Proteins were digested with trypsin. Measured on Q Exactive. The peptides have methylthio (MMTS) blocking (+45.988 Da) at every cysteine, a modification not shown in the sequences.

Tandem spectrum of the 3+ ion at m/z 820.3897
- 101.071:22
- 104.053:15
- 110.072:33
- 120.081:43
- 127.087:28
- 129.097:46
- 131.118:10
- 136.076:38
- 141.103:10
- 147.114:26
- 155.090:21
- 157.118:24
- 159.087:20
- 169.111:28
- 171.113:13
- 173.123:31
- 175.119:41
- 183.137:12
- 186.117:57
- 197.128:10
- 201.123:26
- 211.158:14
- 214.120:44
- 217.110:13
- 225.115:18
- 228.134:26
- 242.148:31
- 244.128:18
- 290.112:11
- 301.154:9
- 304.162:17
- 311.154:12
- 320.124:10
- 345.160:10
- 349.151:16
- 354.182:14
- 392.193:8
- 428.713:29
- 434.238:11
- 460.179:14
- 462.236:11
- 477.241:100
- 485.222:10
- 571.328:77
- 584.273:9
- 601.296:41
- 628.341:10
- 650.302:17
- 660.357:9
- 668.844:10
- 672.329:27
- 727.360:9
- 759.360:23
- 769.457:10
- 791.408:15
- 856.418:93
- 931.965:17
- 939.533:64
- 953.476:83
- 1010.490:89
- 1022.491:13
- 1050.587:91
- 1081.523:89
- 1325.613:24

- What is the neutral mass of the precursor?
  From (m/z − 1.00728) × 3 we get 2458.147 Da.

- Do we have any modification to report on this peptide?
  No modifications to list.

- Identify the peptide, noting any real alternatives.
  #1 NVMSAFGLTDDQVAGPPSAPAEER, 99%

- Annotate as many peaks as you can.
  101.071,imm(Q)
104.053,imm(M)
120.081,imm(F)
171.113,int GL
175.119,y1
214.120,b2
217.110,y3++
228.134,int QV
301.154,y5++
304.162,y2
345.160,b3
428.713,y8++
477.241,y9++
485.222,b5-H2O
584.273,y5-NH3
601.296,y5
650.302,b6
672.329,y6
759.360,y7
856.418,y8
953.476,y9
1010.490,y10
1081.523,y11